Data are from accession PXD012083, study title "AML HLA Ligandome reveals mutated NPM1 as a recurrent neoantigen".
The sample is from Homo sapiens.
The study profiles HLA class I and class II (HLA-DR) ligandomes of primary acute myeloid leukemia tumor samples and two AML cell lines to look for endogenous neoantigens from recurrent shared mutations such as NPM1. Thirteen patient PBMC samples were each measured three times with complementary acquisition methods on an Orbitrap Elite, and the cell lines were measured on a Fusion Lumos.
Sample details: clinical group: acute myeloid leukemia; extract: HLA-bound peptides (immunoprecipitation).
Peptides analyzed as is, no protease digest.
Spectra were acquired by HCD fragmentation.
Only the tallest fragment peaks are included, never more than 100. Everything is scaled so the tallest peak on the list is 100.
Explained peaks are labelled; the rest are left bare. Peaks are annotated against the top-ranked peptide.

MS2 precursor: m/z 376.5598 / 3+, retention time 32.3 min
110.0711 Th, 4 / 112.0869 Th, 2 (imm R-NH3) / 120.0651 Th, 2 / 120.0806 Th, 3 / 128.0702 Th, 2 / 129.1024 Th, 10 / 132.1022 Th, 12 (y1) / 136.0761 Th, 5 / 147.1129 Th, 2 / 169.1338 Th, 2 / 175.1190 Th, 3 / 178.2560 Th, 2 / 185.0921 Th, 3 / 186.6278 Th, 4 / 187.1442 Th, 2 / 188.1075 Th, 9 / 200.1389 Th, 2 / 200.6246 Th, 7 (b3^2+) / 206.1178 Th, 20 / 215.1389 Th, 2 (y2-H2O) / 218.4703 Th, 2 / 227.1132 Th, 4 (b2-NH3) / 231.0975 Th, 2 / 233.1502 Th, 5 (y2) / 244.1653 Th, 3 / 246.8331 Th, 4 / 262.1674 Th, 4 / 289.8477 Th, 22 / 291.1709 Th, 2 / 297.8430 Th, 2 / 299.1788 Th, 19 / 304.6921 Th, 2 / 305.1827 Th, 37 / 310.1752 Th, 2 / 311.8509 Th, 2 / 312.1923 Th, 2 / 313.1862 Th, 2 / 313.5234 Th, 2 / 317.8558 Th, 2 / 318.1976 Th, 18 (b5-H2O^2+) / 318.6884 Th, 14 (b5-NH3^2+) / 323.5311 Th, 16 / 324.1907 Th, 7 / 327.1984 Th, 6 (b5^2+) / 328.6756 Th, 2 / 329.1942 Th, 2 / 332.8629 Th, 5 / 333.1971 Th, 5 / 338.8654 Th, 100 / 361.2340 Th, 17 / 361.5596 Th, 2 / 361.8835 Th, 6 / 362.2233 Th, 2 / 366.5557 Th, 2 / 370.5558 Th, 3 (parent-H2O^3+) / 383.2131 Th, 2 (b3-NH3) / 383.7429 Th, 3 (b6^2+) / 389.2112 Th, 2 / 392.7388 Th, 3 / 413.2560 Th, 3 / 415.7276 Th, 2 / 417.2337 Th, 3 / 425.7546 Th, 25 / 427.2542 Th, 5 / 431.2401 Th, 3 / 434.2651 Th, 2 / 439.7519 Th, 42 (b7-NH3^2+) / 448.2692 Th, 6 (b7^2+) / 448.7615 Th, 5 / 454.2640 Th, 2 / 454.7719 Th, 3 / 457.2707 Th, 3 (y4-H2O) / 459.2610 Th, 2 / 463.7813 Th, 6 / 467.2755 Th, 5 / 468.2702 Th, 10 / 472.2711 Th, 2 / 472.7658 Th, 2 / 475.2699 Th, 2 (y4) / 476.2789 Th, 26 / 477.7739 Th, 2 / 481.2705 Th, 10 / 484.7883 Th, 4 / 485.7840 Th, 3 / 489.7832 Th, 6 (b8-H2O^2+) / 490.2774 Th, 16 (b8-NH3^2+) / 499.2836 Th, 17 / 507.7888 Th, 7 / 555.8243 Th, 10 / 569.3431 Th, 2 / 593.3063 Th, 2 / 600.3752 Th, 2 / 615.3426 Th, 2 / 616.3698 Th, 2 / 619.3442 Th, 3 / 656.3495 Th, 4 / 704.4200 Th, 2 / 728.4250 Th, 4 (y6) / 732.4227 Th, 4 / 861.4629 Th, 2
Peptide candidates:
1. SRRPRLETI [95%]
Chemical formula: C47H86N18O14
Calculated mass: 1126.6571 Da
Mass error: +0.4 ppm
Intensity explained: 23%
Bonds covered: 5 of 8
Observed mass: 1126.658 Da
Stretches of unproven order: S1-R3, P4-R5